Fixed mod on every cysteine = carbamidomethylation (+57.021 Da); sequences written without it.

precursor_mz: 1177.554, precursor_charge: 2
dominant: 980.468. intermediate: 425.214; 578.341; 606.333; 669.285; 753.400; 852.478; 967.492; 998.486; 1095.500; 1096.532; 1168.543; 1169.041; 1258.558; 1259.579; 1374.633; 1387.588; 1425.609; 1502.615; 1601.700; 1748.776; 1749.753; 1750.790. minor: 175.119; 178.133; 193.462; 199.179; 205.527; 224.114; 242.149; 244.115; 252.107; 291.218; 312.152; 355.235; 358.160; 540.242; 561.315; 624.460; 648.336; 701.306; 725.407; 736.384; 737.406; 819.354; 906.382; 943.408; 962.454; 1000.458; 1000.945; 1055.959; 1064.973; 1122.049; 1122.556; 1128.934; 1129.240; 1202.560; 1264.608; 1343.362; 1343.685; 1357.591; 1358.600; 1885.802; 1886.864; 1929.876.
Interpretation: LIQNHFVDEYDPTIEDSYR
Reliability: very high
Mods: none; Elemental formula: C105H152N26O36; Calculated monoisotopic mass: 2353.0863 Da; Order not shown by the fragments: L1-Q3, P12-I14, S17-Y18
Peak labels:
175.119 y1
199.179 a2
224.114 internal NH-CO
242.149 internal IQ
252.107 internal NH
355.235 b3
358.160 internal IED
425.214 y3
540.242 y4
578.341 a5
606.333 b5
669.285 y5
725.407 a6
736.384 b6-NH3
753.400 b6
852.478 b7
943.408 y15 2+
962.454 y8-H2O
967.492 b8
980.468 y8
1000.458 b17-NH3 2+
1055.959 y17-NH3 2+
1095.500 y9
1096.532 b9
1168.543 precursor-H2O 2+
1169.041 precursor-NH3 2+
1258.558 y10
1357.591 b11-NH3
1358.600 b11-NH3 isotope
1374.633 b11
1387.588 y11
1502.615 y12
1601.700 y13
1748.776 y14
1885.802 y15
1929.876 b16

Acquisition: This sample is of Homo sapiens origin. Conditions of this sample: material: peripheral blood mononuclear cell nuclear extract; treatment: none (nuclear proteome); extract: nuclear extract, FASP digest; method: label-free, SAX fractionation; fraction: SAX pH 3. Which fragmentation method? HCD.